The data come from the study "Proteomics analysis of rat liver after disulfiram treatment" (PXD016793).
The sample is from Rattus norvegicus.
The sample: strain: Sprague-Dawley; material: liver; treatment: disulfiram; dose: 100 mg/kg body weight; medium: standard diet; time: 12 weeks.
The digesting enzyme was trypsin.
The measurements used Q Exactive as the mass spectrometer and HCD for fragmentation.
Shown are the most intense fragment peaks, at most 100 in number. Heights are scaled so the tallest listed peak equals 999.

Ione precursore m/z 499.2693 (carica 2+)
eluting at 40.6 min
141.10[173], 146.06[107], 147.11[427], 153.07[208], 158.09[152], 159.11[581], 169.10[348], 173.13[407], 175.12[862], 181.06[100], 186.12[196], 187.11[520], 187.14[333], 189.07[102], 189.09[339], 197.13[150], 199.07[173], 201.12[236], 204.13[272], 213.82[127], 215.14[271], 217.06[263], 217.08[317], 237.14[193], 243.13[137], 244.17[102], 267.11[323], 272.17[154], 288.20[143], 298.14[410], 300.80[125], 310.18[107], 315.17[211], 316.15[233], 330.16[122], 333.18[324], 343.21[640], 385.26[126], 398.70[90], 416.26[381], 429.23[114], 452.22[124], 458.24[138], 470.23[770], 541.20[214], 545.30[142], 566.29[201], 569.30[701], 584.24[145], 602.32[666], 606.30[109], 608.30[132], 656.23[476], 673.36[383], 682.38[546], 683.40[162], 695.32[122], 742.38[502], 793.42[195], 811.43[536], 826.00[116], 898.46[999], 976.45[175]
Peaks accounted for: 147.11 [y1 +K] | 682.38 [y7] | 811.43 [y8 +E] | 898.46 [y9 +S] | 187.11 [b2 +VS] | 316.15 [b3 +E] | 793.42 [y8-H2O] | 169.10 [b2-H2O] | 298.14 [b3-H2O] | 608.30 [b7-H2O] | 159.11 [a2]
Shortlist:
* VSEGPVGPQK | 99%
Calculated monoisotopic mass: 996.5240 Da | Mass error: +0.0 ppm | Intensity explained: 27% | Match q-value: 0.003 | Protein: Neuronatin, isoform CRA_b (Nnat, A6JWU0) | Position in protein: 16-25 | Precursor neutral mass: 996.524 Da